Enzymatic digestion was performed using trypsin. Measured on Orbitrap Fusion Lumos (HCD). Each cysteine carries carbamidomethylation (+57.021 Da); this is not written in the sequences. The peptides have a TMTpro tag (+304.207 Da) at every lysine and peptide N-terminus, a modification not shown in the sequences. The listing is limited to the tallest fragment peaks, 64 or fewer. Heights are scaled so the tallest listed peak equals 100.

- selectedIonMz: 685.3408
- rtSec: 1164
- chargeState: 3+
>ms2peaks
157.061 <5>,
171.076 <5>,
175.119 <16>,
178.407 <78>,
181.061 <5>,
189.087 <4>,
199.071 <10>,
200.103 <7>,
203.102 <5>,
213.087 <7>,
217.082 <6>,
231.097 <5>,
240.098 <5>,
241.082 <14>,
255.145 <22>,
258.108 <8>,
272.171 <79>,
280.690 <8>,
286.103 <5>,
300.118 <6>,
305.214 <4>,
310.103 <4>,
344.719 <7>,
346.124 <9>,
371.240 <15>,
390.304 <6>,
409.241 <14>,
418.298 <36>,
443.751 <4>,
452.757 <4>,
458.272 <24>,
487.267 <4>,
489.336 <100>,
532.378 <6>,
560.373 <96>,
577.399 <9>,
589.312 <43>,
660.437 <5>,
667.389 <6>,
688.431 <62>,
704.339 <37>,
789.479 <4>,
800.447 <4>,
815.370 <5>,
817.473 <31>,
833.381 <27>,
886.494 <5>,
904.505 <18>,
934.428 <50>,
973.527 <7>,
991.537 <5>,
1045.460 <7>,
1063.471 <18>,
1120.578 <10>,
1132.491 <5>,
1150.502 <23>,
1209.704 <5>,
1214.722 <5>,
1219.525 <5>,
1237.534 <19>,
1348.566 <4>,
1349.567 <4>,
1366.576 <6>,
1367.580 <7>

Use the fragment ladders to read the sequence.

The neutral mass calculated from the precursor m/z 685.3408 and charge 3+ is 2053.001 Da.

With water plus a proton (19.018) as the starting point, the y ladder from the C-terminus reads:
y1 175.119: +156.101 = R
y2 272.171: +97.052 = P
y3 371.240: +99.069 = V
y4 458.272: +87.032 = S
y5 589.312: +131.040 = M
y6 704.339: +115.027 = D
y7 833.381: +129.042 = E
y8 934.428: +101.047 = T
y9 1063.471: +129.043 = E
y10 1150.502: +87.031 = S
y11 1237.534: +87.032 = S
y12 1366.576: +129.042 = E
From the end of the y ladder to the whole peptide (MH+): 687.43 = an open gap

The b series is read from the N-terminus and starts from a proton (1.007):
b1 418.298: +417.291 = L/I with the terminal +304.21
b2 489.336: +71.038 = A
b3 560.373: +71.037 = A
b4 688.431: +128.058 = Q
b5 817.473: +129.042 = E
b6 904.505: +87.032 = S
b7 991.537: +87.032 = S
b8 1120.578: +129.041 = E

The peptide comes out as LAAQESSETEDMSVPR, calculated mass 2052.996 Da. Note that the steps do not separate L from I.

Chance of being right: 0.99
Fragment annotation: 175.119: y1, 189.087: int ES-CO, 199.071: int ES-H2O, 200.103: int AQ, 203.102: int ET-CO, 213.087: int ET-H2O, 217.082: int ES, 231.097: int ET, 240.098: int QE-H2O, 255.145: y2-NH3, 258.108: int QE, 272.171: y2, 305.214: intact tag, 346.124: int TED, 371.240: y3, 390.304: a1, 418.298: b1, 458.272: y4, 489.336: b2, 532.378: a3, 560.373: b3, 589.312: y5, 660.437: a4, 688.431: b4, 704.339: y6, 789.479: a5, 800.447: b5-NH3, 815.370: y7-H2O, 817.473: b5, 833.381: y7, 886.494: b6-H2O, 904.505: b6, 934.428: y8, 973.527: b7-H2O, 991.537: b7, 1045.460: y9-H2O, 1063.471: y9, 1120.578: b8, 1132.491: y10-H2O, 1150.502: y10, 1219.525: y11-H2O, 1237.534: y11, 1348.566: y12-H2O, 1349.567: y12-H2O iso1, 1366.576: y12, 1367.580: y12 iso1